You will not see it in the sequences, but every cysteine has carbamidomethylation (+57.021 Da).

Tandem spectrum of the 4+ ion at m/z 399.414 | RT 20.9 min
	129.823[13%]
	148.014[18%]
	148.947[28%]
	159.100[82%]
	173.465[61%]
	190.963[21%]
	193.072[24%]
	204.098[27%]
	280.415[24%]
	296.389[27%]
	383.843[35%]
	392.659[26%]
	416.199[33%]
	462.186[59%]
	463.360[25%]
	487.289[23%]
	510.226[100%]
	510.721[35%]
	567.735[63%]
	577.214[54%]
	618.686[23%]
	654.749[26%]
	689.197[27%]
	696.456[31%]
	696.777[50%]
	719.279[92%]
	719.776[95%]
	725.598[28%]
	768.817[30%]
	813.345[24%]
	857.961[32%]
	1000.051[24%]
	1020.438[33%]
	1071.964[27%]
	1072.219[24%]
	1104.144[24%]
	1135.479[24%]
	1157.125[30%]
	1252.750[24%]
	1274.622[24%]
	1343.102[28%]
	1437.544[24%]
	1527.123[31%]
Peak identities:
  510.23 z8++
  719.78 c12++ isotope
  719.28 c12++
  159.10 z1+
  567.74 z9++
  462.19 c4+
  577.21 c5+
  696.78 z11++
  416.20 z3+
  204.10 c2+
  654.75 c11++
  813.35 c7+
  1437.54 c12+
  1135.48 z9+H+
First choice: GEEEDHVDHDQER
ID confidence: confident
Modified residues: none | Molecular formula: C62H91N21O29 | Calculated monoisotopic mass: 1593.6292 Da | Explained intensity: 48% | Cleavages seen: 7 of 12 | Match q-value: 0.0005 | Observed mass: 1593.627 Da | Residues whose order the peaks leave open: G1-E2, H6-V7, D8-D10

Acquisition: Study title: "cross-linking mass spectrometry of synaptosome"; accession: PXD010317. Sample source (organism): Mus musculus. The sample: run type: fraction series; strain: C57BL/6; material: hippocampus; extract: synaptosome fraction; treatment: DSSO cross-linking; fraction: SCX fraction 17. Proteins were subjected to digestion with trypsin. Spectra from LTQ Orbitrap Elite, fragmentation method ETD.